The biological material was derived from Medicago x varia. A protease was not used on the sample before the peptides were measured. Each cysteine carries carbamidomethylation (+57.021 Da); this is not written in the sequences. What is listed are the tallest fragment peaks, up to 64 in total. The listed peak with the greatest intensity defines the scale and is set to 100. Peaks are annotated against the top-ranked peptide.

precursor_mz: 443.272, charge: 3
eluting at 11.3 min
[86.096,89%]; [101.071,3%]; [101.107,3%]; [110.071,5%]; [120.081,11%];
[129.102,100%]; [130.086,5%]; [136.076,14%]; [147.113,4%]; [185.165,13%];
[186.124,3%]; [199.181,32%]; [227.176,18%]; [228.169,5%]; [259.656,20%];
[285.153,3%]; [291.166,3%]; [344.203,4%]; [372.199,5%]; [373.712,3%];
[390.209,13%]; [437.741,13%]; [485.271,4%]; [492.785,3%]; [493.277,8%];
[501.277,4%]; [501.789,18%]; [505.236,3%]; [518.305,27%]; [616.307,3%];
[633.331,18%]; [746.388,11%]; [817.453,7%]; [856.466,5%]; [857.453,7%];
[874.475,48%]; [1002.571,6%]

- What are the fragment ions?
  147.113,y1
291.166,y3
518.305,y5
259.656,y5++
633.331,y6
373.712,y7++
817.453,y8
874.475,y9
437.741,y9++
1002.571,y10
501.789,y10++
227.176,b2
129.102,y1-H2O
130.086,y1-NH3
501.277,y5-NH3
616.307,y6-NH3
856.466,y9-H2O
857.453,y9-NH3
492.785,y10-H2O++
493.277,y10-NH3++
199.181,a2
186.124,KG internal
228.169,VK internal
372.199,ARGS internal
86.096,imm L/I
101.107,imm K

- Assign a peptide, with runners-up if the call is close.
  ILVKGALDARGSK
Chance of being right: 0.99

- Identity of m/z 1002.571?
  m/z 1002.571: y10, the last 10 residues (KGALDARGSK), charge 1+.

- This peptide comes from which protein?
  Photosystem I P700 chlorophyll a apoprotein A2 (psaB, A0A109RT23, Medicago sativa), residues 533 to 545; the same sequence is also encoded elsewhere (other genes: 5).

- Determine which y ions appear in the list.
  y1, y3, y5, y6, y7, y8, y9 and y10.

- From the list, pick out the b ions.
  b2.